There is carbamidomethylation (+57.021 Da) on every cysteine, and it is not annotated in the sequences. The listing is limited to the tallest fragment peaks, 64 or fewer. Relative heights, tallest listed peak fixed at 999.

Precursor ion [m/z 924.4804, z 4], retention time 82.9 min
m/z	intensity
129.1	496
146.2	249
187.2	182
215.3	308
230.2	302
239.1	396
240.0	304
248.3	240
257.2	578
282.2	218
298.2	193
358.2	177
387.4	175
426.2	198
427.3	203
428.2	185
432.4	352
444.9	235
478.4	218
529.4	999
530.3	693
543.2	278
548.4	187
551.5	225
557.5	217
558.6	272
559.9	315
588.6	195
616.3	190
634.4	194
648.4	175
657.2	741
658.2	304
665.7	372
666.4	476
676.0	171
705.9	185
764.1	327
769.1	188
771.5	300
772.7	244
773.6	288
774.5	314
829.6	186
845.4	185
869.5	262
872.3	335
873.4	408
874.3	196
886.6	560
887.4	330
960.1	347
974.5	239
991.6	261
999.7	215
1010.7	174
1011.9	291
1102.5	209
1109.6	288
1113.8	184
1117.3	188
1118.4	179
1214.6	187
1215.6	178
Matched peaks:
y2 +TK 248.3
y4 +AL 432.4
y5 +P 529.4
y6 +K 657.2
y7 +N 771.5
y9 +ID 999.7
y10 +N 1113.8
y10++ 557.5
y11 +T 1214.6
y18++ 960.1
b2 +QQ 257.2
b5 +PGH 548.4
b9 991.6
y8-NH3 869.5
b2-H2O 239.1
b8-NH3 873.4
b9-NH3 974.5
b10-NH3 1102.5
y1-H2O or b2++ 129.1
y16++ or b15-H2O++ 829.6
y8 or y17++ 886.6
y19++ or b18-H2O++ 1010.7
y6 isotope 658.2
b8-NH3 isotope 874.3
y11 isotope 1215.6
Interpretation: QQPGHENVTQQTLTLTFNSSGVLTNIDNKPALTK
Match confidence: 99%
Modified residues: none
Molecular formula: C159H260N46O55
Theoretical neutral mass: 3693.8962 Da
Bond coverage: 12 of 33
Precursor neutral mass: 3693.892 Da
Residues whose order the peaks leave open: P3-H5, E6-T9, Q10-T16, F17-L23, I26-D27, A31-L32, T33-K34

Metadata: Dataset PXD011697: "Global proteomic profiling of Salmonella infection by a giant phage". The material is from Salmonella phage SPN3US. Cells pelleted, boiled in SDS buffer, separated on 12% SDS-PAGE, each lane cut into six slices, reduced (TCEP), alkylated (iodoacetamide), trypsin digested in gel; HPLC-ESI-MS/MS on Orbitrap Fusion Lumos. Conditions of this sample: material: cells; medium: M9CA medium with glucose. The enzyme used for digestion was trypsin. Instrument used: Orbitrap Fusion Lumos. Fragment m/z values are accurate only to about 0.5.